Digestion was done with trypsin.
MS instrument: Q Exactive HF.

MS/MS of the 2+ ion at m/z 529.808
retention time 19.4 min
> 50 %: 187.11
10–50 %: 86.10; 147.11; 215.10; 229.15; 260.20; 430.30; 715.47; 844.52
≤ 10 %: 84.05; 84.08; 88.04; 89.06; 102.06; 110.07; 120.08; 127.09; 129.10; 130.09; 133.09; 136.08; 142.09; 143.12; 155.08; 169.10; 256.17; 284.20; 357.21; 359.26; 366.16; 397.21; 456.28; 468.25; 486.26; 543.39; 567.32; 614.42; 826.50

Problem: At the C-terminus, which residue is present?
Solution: Residue: lysine (K).

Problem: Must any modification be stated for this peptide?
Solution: No, there is none to report.

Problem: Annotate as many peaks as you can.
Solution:
84.05: imm E-H2O
84.08: imm K-NH3
86.10: imm L/I
88.04: a1
102.06: imm E
129.10: y1-H2O
130.09: y1-NH3
147.11: y1
187.11: a2
215.10: b2
256.17: internal ALA
260.20: y2
284.20: internal LAV
357.21: internal TALA
359.26: y3
430.30: y4
543.39: y5
614.42: y6
715.47: y7
826.50: y8-H2O
844.52: y8

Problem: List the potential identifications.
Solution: DVETALAVLK
Match confidence: confident, 99%

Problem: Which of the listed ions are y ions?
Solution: y1, y2, y3, y4, y5, y6, y7 and y8.

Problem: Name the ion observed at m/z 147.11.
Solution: m/z 147.11 represents y1, namely the last residue (K), charge 1+.

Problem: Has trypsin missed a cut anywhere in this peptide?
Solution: Zero.